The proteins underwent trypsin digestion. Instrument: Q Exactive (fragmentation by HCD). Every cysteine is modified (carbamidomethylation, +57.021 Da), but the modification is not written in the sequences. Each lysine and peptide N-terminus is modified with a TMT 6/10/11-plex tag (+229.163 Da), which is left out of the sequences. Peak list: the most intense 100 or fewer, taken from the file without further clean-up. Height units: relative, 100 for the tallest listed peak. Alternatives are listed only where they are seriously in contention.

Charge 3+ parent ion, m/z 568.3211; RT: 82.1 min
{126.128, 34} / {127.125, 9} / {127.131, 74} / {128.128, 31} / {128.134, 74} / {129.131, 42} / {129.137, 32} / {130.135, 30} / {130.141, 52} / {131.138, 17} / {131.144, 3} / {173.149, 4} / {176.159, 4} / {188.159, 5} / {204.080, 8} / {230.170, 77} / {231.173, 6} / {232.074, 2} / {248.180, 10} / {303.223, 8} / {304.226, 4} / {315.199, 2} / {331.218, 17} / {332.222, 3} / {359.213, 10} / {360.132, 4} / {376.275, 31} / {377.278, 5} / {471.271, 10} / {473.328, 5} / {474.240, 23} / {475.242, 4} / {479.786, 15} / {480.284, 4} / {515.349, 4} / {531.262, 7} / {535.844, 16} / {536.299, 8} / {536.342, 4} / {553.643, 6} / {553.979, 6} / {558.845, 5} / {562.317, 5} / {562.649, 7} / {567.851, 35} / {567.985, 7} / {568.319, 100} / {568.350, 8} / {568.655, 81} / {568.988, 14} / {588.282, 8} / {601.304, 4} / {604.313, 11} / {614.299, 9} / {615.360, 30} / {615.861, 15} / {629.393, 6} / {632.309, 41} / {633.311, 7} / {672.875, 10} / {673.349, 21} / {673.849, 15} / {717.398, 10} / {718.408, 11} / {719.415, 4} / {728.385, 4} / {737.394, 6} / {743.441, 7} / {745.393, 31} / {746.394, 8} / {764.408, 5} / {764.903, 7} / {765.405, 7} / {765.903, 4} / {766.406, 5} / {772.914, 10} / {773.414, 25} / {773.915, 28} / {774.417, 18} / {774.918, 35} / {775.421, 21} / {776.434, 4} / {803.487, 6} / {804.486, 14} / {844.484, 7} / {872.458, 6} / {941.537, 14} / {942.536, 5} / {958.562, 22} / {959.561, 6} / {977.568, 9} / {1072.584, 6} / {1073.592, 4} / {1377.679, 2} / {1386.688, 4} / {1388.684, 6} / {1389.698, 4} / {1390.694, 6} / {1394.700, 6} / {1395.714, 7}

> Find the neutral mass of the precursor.
It comes to 1701.941 Da, via (m/z − 1.00728) × 3.

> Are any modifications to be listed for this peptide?
No modification to report.

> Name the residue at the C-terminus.
Lysine, symbol K.

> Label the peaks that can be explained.
376.28 y(1), 958.56 y(6), 479.79 y(6) 2+, 615.36 y(9) 2+, 672.88 y(10) 2+, 359.21 b(1), 474.24 b(2), 531.26 b(3), 632.31 b(4), 745.39 b(5), 515.35 y(2)-NH3, 629.39 y(3)-NH3, 315.20 y(3)-NH3 2+, 743.44 y(4)-NH3, 844.48 y(5)-NH3, 941.54 y(6)-NH3, 471.27 y(6)-NH3 2+, 614.30 b(4)-H2O, 331.22 a(1), 604.31 a(4), 717.40 a(5), 562.32 p-H2O 3+, 562.65 p-NH3 3+, 568.32 p 3+, 230.17 whole tag, 126.13 reporter ion, 127.13 reporter ion, 127.13 reporter ion, 128.13 reporter ion, 128.13 reporter ion, 129.13 reporter ion, 129.14 reporter ion, 130.14 reporter ion, 130.14 reporter ion, 131.14 reporter ion, 131.14 reporter ion, 231.17 whole tag isotope, 332.22 a(1) isotope, 377.28 y(1) isotope, 475.24 b(2) isotope, 480.28 y(6) 2+ isotope, 568.66 p 3+ isotope, 568.99 p 3+ 2nd isotope, 615.86 y(9) 2+ isotope, 633.31 b(4) isotope, 746.39 b(5) isotope, 942.54 y(6)-NH3 isotope, 959.56 y(6) isotope

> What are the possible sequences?
1. EDGTLPTNNRK 99%

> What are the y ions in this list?
y1, y6, y9 and y10.

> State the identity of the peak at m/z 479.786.
The m/z 479.786 peak is y(6) 2+, meaning the last 6 residues (PTNNRK), charge 2+.